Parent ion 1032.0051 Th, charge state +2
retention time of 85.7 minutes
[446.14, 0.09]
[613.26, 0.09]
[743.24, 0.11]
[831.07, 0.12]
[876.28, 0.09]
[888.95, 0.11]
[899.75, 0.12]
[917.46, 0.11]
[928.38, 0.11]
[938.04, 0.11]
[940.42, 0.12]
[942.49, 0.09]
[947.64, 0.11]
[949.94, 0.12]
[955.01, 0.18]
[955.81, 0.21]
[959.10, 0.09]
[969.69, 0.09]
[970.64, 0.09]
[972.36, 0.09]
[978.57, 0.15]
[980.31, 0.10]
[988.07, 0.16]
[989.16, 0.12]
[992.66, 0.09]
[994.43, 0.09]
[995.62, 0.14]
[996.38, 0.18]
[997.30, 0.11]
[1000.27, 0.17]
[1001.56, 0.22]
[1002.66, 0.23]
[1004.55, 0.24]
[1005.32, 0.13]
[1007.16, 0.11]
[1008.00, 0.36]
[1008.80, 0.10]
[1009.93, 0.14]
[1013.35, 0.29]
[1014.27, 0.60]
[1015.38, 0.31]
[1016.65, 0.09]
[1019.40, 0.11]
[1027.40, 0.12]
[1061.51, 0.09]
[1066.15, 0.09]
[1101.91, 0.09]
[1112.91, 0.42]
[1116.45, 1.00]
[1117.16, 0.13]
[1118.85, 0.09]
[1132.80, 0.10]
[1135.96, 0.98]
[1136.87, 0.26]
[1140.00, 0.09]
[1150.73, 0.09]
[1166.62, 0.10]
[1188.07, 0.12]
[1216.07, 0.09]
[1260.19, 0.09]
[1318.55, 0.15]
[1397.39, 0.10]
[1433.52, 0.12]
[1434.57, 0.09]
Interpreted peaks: y(10) at 972.36, y(12) at 1318.55, y(13) at 1433.52, b(5) or y(4) at 446.14, y(13) isotope at 1434.57
Putative IDs:
1. AGGFLALDWC(cam)DGGPLSSLAR 90%
Mods: carbamidomethylation on C10 | Formula: C91H139N25O28S | Calculated monoisotopic mass: 2061.9942 Da | Mass error: +0.7 ppm

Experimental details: The peptides come from proteins digested with trypsin. Fragmented by CID. The fragment scans are low resolution (about ±0.5 m/z).